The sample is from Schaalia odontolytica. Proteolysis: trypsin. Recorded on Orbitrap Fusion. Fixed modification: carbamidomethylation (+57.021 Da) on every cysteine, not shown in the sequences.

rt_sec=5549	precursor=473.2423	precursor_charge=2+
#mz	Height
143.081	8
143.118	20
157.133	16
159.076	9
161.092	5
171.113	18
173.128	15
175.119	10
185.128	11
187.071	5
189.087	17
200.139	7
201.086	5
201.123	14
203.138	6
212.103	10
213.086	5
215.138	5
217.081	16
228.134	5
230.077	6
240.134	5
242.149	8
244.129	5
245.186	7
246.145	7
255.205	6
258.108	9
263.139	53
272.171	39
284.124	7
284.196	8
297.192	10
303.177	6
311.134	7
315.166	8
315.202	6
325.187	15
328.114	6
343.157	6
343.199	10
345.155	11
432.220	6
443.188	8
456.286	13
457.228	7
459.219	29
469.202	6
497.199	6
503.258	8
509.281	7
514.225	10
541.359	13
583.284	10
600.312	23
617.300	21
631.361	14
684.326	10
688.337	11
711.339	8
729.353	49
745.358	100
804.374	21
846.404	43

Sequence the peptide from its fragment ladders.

Neutral precursor mass: 944.470 Da, from m/z 473.2423 at charge 2+.

For the y series, read from the C-terminus and start from water plus a proton (19.018):
y1 175.119: +156.101 = R
y2 303.177: +128.058 = Q
y3 432.220: +129.043 = E
y4 503.258: +71.038 = A
y5 617.300: +114.042 = N
y6 688.337: +71.037 = A
y7 745.358: +57.021 = G
y8 846.404: +101.046 = T
Whole peptide (MH+) minus the last y ion: 99.07 = V

The peptide VTGANAEQR is the match, with a theoretical mass of 944.468 Da.

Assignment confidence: 0.99
Annotated peaks: a2 = 173.13 | y1 = 175.12 | b2 = 201.12 | b3-H2O = 240.13 | y2 = 303.18 | y3 = 432.22 | int NAEQ = 443.19 | y4 = 503.26 | y5 = 617.30 | y6 = 688.34 | y7 = 745.36 | y8 = 846.40